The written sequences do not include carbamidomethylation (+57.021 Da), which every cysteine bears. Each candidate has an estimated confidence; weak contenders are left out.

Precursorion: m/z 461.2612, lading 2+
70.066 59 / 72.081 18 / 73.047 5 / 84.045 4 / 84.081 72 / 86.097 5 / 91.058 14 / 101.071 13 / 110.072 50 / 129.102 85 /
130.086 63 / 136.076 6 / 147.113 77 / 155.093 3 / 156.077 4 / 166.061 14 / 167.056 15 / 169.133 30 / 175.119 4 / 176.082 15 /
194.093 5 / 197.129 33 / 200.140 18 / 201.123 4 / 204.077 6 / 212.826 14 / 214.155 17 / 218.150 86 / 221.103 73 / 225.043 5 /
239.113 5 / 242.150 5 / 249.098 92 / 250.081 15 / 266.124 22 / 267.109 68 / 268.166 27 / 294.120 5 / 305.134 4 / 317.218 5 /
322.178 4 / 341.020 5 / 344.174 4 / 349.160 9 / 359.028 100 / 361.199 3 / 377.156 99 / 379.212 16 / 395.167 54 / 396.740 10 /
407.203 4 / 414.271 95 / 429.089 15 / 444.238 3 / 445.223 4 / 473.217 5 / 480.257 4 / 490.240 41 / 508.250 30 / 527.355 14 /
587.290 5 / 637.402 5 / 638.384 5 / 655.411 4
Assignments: no assignments
Assignment: no peptide assigned
Neutral mass: 920.508 Da

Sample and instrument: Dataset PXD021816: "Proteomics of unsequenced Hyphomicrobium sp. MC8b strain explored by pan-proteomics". Sample source (organism): Hyphomicrobium sp. MC8b. Digest: trypsin. Which instrument? Q Exactive HF.